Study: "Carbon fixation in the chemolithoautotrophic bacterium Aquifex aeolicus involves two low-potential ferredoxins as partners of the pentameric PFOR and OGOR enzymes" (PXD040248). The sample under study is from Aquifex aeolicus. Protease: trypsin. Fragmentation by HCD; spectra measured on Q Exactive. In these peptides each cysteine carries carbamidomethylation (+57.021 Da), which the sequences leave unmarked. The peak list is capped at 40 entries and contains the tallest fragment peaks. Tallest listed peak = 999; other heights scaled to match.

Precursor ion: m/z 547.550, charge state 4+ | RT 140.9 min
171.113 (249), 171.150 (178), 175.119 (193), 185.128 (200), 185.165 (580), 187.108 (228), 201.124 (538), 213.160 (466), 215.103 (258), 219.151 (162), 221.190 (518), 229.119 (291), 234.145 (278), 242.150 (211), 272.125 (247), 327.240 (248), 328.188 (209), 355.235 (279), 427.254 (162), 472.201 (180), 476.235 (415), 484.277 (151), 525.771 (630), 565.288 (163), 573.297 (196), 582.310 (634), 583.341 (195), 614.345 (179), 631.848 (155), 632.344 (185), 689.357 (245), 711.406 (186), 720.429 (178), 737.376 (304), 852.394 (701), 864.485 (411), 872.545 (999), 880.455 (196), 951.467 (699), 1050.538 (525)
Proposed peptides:
1. VAALVEAGVDVIVVDTAHGHSK	99%
Modified residues: none; Elemental formula: C96H159N27O31; Intensity explained: 71%; Bond coverage: 14 of 21; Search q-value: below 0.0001; Organism: Aquifex aeolicus; Precursor neutral mass: 2186.171 Da
Interpreted peaks: 171.113 b2, 185.128 AL internal, 185.165 LV-CO internal, 187.108 VD-CO internal, 201.124 VE-CO internal, 213.160 LV internal, 215.103 VD internal, 229.119 VE internal, 234.145 y2, 242.150 b3, 272.125 GVD internal, 327.240 a4, 328.188 DVI internal, 355.235 b4, 427.254 VDVI internal, 476.235 y9++, 525.771 y10++, 565.288 y5, 582.310 y11++, 583.341 b6, 631.848 y12++, 689.357 y13++, 711.406 b8, 737.376 y7, 852.394 y8, 951.467 y9, 1050.538 y10